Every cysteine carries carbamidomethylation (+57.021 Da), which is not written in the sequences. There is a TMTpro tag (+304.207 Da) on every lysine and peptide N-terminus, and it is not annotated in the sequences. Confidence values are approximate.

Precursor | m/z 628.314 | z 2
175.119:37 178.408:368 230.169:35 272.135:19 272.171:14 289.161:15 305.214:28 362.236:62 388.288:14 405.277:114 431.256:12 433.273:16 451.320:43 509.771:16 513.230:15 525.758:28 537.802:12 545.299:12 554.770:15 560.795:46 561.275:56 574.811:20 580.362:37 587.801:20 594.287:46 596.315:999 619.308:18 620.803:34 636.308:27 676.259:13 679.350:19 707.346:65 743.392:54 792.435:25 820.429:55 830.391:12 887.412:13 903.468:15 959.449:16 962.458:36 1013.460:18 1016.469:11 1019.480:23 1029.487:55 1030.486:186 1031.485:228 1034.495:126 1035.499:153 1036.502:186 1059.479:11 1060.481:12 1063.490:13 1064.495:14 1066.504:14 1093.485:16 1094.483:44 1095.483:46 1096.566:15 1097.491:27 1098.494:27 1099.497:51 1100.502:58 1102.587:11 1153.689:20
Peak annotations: y1 = 175.119, y2-NH3 = 272.135, y2 = 289.161, intact tag = 305.214, b1 = 362.236, p-CH4SO^2+ = 596.315, p-H2O^2+ = 619.308, b4 = 636.308, a5 = 679.350, b5 = 707.346, a6 = 792.435, b6 = 820.429, y8-CH4SO = 830.391, b7-CH4SO = 903.468, b8-H2O = 1063.490, b8-H2O isotope = 1064.495
Candidate peptides:
1. GGGCALM[+15.9949]NR	very likely
Modified residues: oxidation on M7; Formula: C43[13C]7H87N15[15N]2O16S2; Share of listed intensity explained: 37%; Bond coverage: 6 of 8; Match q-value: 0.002

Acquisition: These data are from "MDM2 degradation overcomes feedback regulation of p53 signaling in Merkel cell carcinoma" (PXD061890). The origin of the sample is Homo sapiens. Protease used: trypsin. The peptide ions were fragmented by HCD; the mass spectrometer was Orbitrap Fusion Lumos.